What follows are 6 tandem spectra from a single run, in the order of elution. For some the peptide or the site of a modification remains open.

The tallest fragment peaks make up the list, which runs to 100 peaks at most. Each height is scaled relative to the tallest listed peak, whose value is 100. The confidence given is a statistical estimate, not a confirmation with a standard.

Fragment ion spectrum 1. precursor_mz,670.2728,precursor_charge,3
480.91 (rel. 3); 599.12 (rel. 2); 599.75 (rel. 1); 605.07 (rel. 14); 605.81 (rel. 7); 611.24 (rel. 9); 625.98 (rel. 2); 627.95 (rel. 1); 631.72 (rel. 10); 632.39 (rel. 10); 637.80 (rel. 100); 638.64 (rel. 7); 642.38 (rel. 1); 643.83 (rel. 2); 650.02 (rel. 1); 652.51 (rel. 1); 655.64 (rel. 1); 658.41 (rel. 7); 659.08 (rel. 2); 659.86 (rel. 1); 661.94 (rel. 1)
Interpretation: GGS[Phospho]GYHSRS[Phospho]PTRQESSR, 0.15; or GGSGYHS[Phospho]RS[Phospho]PTRQESSR, 0.10
Peak identities for the first candidate: 480.91 is y8 2+, 611.24 is a6, 632.39 is y15 3+, 637.80 is parent-H3PO4 3+

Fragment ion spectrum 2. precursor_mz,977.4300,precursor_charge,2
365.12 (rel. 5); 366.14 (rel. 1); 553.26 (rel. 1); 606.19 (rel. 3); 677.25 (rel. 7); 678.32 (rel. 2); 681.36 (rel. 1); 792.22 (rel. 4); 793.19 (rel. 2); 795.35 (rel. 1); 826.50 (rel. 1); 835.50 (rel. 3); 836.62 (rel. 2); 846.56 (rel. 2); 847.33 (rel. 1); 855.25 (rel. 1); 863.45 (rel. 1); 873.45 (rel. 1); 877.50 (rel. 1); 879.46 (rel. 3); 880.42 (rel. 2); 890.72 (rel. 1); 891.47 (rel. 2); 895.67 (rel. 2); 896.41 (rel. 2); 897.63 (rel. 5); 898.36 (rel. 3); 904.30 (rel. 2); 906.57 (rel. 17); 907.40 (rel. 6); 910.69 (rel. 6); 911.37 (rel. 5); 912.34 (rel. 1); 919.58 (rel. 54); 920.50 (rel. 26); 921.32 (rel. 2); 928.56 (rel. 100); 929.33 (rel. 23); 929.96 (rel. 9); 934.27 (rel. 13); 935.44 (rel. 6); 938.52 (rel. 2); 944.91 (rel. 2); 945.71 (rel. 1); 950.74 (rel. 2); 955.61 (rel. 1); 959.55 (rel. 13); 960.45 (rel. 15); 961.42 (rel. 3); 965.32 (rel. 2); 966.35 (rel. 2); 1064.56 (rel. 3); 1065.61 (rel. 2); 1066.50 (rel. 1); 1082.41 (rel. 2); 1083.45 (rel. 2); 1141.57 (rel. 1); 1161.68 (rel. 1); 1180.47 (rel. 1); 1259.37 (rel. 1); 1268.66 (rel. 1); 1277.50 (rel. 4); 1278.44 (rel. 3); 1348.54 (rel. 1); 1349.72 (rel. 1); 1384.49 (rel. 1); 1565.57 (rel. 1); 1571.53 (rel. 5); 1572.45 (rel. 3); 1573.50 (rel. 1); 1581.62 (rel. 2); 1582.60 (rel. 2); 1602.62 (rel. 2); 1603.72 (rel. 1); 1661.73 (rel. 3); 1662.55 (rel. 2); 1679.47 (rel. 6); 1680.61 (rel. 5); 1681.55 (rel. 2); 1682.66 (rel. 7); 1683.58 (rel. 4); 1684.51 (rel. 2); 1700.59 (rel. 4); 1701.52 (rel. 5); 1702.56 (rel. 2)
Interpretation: not identified

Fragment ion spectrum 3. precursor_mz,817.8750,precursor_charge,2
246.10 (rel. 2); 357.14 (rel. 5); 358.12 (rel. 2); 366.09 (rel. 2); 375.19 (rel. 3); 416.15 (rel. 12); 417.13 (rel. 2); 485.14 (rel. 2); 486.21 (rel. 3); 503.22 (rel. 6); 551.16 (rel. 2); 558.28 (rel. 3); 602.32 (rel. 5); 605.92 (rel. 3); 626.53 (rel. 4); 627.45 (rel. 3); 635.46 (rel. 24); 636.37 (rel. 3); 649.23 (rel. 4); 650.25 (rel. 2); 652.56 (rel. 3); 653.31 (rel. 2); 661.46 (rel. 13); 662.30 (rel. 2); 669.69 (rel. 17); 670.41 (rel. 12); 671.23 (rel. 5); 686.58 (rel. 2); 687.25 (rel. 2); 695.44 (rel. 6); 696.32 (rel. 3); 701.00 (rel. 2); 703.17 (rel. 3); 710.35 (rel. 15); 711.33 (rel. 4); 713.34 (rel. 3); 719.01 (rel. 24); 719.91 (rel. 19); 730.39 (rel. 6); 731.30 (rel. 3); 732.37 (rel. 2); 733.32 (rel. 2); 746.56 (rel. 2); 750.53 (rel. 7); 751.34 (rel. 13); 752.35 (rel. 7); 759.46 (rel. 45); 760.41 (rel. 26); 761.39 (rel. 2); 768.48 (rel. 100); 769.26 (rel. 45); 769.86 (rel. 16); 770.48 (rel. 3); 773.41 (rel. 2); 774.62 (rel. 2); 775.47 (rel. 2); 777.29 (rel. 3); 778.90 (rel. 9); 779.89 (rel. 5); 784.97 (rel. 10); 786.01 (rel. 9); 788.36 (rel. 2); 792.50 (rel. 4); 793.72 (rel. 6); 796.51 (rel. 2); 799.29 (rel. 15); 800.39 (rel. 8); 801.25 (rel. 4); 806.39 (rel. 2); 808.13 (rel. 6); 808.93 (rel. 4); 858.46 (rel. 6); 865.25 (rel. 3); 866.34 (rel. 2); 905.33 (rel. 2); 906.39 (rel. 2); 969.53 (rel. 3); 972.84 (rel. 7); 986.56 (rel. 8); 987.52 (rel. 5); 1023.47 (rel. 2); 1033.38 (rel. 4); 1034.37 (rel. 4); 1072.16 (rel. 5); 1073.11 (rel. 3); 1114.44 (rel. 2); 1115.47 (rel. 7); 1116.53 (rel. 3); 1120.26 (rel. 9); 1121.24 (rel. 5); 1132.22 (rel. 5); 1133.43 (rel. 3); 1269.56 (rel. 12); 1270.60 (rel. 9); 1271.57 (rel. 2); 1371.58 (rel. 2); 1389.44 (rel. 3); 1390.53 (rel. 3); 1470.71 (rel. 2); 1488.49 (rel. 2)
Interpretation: TPS[Phospho]PGEQQQVQEVK, 0.98
Protein match: Small membrane A-kinase anchor protein (Q9CPS8)
Species: Mus musculus
Peak identities: 246.10 is y2, 357.14 is y3-H2O, 366.09 is b3, 375.19 is y3, 486.21 is y4-NH3, 503.22 is y4, 551.16 is b6-H3PO4, 602.32 is y5, 635.46 is y11 2+, 649.23 is b6, 650.25 is b6 M+1, 669.69 is y12-H3PO4 2+, 713.34 is y6-NH3, 719.01 is y12 2+, 730.39 is y6, 731.30 is y6 M+1, 759.46 is b7-H2O, 760.41 is b7-H2O M+1, 768.48 is parent-H3PO4 2+, 777.29 is b7, 858.46 is y7, 905.33 is b8, 969.53 is y8-NH3, 986.56 is y8, 987.52 is y8 M+1, 1033.38 is b9, 1034.37 is b10-H3PO4, 1114.44 is b10-H2O, 1269.56 is y11, 1270.60 is y11 M+1, 1371.58 is b12-H2O, 1389.44 is b12, 1470.71 is b13-H2O, 1488.49 is b13

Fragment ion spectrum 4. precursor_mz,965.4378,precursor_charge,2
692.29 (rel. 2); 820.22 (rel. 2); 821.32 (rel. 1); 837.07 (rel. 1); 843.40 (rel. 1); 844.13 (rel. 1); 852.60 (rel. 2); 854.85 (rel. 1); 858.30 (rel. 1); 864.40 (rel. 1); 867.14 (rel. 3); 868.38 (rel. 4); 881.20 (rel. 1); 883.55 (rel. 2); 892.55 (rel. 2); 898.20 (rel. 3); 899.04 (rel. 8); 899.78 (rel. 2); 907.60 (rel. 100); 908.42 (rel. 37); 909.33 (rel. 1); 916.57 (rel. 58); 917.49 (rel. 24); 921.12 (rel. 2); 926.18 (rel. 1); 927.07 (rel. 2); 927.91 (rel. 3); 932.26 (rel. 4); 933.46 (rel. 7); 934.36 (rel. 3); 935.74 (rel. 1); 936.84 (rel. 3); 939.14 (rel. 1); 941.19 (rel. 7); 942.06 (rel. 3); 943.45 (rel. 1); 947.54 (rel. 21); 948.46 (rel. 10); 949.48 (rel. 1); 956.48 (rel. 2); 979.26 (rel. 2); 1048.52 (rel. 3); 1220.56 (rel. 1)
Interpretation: EQKLS[Phospho]TDDLKTEEEGK, 0.70; or EQKLST[Phospho]DDLKTEEEGK, 0.20
Protein match: Sodium channel regulatory subunit beta-2 (Scn2b, Q56A07)
Species: Mus musculus
Peak identities for the first candidate: 692.29 is y6, 916.57 is parent-H3PO4 2+, 933.46 is y8, 934.36 is y8 M+1, 956.48 is parent-H2O 2+, 1048.52 is y9

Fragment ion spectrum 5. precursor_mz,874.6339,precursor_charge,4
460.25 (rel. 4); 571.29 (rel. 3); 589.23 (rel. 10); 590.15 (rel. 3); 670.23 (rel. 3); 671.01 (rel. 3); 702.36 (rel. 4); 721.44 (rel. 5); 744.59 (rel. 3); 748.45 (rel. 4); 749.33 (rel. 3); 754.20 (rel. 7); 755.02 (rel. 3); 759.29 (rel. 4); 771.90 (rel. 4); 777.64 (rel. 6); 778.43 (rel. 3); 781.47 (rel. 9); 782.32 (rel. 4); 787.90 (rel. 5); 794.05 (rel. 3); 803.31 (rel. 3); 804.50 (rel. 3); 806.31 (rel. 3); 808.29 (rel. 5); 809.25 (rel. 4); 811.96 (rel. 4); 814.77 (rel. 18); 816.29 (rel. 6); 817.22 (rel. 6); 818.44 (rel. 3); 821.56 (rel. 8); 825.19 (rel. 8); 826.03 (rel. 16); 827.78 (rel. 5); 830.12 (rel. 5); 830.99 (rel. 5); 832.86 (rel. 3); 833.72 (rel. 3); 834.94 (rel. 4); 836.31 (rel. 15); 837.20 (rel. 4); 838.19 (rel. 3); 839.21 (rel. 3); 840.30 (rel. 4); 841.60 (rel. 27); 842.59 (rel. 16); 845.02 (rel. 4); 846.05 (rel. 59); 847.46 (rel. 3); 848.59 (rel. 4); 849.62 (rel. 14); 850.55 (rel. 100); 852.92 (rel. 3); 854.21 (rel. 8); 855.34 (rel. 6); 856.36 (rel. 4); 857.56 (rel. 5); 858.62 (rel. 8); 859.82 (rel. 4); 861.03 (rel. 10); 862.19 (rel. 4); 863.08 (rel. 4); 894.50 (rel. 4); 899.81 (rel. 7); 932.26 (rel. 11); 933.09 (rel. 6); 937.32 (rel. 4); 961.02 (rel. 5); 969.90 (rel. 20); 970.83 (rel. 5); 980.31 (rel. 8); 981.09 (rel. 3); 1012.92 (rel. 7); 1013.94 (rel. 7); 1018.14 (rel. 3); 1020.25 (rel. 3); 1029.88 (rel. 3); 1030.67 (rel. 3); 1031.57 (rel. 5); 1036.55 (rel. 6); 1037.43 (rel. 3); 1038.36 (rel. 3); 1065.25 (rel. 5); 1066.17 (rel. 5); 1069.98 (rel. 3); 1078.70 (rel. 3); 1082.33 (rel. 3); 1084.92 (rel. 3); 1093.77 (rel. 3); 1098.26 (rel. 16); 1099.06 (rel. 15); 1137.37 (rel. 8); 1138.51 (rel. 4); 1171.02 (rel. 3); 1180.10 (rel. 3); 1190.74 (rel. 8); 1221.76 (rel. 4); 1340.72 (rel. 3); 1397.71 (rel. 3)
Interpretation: YS[Phospho]GHDDLIRSDVS[Phospho]DISTHTVTYGNIEGNAAK, 0.35; or YSGHDDLIRS[Phospho]DVS[Phospho]DISTHTVTYGNIEGNAAK, 0.35; or YSGHDDLIRS[Phospho]DVSDIS[Phospho]THTVTYGNIEGNAAK, 0.05; or YS[Phospho]GHDDLIRSDVSDIS[Phospho]THTVTYGNIEGNAAK, 0.05
Peak identities for the first candidate: 460.25 is y5, 589.23 is y6, 590.15 is y6 M+1, 702.36 is y7, 816.29 is y8, 850.55 is parent-H3PO4 4+, 861.03 is b14 2+, 932.26 is b24 3+, 969.90 is b25 3+, 1036.55 is y10, 1037.43 is y10 M+1

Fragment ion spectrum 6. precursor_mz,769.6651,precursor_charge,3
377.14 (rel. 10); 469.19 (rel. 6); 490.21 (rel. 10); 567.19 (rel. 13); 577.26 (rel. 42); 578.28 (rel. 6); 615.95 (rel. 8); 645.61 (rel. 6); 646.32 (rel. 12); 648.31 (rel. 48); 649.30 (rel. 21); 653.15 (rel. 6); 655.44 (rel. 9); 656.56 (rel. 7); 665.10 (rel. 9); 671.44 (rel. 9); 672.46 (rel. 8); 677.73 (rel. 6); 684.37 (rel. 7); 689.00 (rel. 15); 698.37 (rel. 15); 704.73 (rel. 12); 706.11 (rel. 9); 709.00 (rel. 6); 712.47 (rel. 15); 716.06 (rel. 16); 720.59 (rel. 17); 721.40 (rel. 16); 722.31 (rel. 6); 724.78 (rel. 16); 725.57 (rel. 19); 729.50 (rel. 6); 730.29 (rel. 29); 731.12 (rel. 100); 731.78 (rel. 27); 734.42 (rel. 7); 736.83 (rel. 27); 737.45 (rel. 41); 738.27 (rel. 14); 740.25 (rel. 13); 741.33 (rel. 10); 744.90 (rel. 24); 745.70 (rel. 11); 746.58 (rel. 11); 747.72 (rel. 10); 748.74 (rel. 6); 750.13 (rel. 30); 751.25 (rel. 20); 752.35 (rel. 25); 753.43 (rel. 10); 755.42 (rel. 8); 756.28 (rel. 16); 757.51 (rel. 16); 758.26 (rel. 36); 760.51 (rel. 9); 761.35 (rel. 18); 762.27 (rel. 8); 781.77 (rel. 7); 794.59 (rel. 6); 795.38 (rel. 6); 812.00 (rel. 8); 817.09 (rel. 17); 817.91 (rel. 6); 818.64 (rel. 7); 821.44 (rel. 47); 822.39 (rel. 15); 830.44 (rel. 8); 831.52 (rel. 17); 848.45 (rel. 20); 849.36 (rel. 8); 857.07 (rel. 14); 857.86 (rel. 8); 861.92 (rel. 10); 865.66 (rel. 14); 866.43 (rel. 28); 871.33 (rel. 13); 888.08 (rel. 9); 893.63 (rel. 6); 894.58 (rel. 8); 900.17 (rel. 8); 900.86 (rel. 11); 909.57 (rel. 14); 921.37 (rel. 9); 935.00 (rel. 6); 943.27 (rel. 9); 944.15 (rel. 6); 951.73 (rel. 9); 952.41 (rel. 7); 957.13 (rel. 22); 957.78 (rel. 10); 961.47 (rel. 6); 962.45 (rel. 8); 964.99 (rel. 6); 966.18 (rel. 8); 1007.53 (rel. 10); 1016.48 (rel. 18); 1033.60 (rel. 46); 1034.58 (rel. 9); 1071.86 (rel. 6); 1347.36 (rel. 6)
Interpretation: GS[Phospho]PTGSSPNNAS[Phospho]ELSLASLTEK, 0.40; or GSPTGSS[Phospho]PNNAS[Phospho]ELSLASLTEK, 0.25; or GSPTGS[Phospho]SPNNAS[Phospho]ELSLASLTEK, 0.10; or GS[Phospho]PTGSS[Phospho]PNNASELSLASLTEK, 0.10
Protein match: Cytospin-B (Specc1, Q5SXY1)
Species: Mus musculus
Peak identities for the first candidate: 377.14 is y3, 469.19 is b6-H3PO4, 490.21 is y4, 567.19 is b6, 577.26 is y5, 578.28 is y5 M+1, 615.95 is y12-H3PO4 2+, 648.31 is y6, 649.30 is y6 M+1, 724.78 is b15-H3PO4 2+, 737.45 is parent-H3PO4 3+, 761.35 is y7, 762.27 is y7 M+1, 817.09 is b17-H3PO4 2+, 821.44 is b16-H2O 2+, 830.44 is b16 2+ or y8-H2O, 848.45 is y8, 849.36 is y8 M+1, 865.66 is b17 2+ or y17-H3PO4 2+, 871.33 is y16 2+, 909.57 is b18 2+, 952.41 is b11-H3PO4, 961.47 is y9, 1007.53 is b20-H2O 2+, 1016.48 is b20 2+, 1071.86 is b21-H2O 2+

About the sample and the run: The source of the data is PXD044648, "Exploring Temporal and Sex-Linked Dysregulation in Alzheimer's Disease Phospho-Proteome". Origin (species): Mus musculus. Sample conditions: material: hippocampus; time: 9 months of age; extract: TiO2-enriched phosphopeptides. Peptides were produced with trypsin as the protease. Mass spectrometer: LTQ Orbitrap Elite. Fragmentation method: CID. Expect fragment mass errors of up to 0.5 m/z.